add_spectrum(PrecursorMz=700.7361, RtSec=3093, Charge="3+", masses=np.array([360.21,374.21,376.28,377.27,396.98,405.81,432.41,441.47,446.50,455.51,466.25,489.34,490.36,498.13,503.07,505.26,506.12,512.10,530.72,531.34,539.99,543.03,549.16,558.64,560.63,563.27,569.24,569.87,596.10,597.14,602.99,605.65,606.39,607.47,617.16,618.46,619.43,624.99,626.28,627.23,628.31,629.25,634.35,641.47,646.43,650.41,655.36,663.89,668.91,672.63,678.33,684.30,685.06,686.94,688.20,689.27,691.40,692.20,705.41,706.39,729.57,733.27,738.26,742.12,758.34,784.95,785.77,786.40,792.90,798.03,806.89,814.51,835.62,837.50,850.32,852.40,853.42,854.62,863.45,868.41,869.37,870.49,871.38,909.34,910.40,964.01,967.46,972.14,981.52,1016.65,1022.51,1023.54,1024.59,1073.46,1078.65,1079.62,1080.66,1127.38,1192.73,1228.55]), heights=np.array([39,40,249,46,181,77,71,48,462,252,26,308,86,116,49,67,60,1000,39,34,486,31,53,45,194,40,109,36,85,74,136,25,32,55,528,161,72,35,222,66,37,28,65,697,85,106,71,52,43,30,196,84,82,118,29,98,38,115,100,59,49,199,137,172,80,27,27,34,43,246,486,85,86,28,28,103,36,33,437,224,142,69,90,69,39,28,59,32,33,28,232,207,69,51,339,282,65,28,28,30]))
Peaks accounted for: 376.28 [y1+] | 377.27 [y1+ M+1] | 455.51 [b6++] | 489.34 [y2+] | 490.36 [y2+ M+1] | 512.10 [b7++] | 539.99 [y7++] | 560.63 [b8++] | 617.16 [b9++] | 618.46 [y3+] | 619.43 [y3+ M+1] | 626.28 [b3+] | 627.23 [b3+ M+1] | 689.27 [y10++ or b10-H2O++] | 705.41 [y4+] | 706.39 [y4+ M+1] | 738.26 [y11++] | 742.12 [b11++] | 806.89 [b12++ or y12++] | 863.45 [b13++] | 868.41 [y5+] | 869.37 [y5+ M+1] | 981.52 [y6+] | 1022.51 [b7+] | 1078.65 [y7+] | 1079.62 [y7+ M+1]
Potential peptides:
* (tmt)-VC(cam)HPSVLPIYSELK(tmt): 0.99
Mods: a TMT 6/10/11-plex tag on the N-terminus, carbamidomethylation on C2 and a TMT 6/10/11-plex tag on K14
Chemical formula: C91[13C]8H160N20[15N]2O25S
Monoisotopic mass: 2099.1855 Da
Mass error: +0.5 ppm
Organism: Homo sapiens
Precursor neutral mass: 2099.186 Da
Specificity: one end was not made by the enzyme

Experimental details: The origin of the sample is Homo sapiens. Recorded for this sample: material: cells (streptavidin-enriched proximity-labeled proteins); genotype: doxycycline-inducible AT1R-APEX overexpression; extract: biotin-streptavidin enrichment; method: TMT multiplexed labeling, Orbitrap. Protein cleavage by trypsin. MS/MS fragmentation: CID. Fragment tolerance: 0.5 m/z.